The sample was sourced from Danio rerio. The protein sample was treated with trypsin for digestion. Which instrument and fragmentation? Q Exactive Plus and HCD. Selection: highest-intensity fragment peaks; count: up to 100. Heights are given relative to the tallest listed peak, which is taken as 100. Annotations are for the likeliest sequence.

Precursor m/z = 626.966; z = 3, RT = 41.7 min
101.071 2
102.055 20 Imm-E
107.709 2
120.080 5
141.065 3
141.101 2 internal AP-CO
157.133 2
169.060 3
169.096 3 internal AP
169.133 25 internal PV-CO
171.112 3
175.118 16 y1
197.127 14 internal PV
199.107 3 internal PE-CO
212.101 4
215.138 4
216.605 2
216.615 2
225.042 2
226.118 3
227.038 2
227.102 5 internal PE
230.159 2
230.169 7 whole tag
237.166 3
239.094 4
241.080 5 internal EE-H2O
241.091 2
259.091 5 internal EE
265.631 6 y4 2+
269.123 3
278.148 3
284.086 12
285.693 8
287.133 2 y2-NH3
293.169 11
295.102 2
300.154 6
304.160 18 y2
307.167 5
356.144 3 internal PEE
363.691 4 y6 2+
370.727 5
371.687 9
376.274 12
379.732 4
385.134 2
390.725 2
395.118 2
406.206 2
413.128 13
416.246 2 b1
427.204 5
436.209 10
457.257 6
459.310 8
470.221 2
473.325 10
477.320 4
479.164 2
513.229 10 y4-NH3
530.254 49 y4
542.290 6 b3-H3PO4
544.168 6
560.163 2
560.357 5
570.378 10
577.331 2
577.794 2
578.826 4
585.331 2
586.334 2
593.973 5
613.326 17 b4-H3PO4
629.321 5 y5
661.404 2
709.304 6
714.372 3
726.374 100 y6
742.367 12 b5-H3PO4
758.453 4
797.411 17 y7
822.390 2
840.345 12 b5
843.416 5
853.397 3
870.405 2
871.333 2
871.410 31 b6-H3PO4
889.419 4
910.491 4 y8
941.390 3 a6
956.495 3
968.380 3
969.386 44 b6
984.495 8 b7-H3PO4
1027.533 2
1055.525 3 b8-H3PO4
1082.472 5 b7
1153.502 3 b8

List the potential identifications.
(tmt)-WGS(ph)AEELAPVPEER
Confidence in the match: secure

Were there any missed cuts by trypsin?
Count: 0.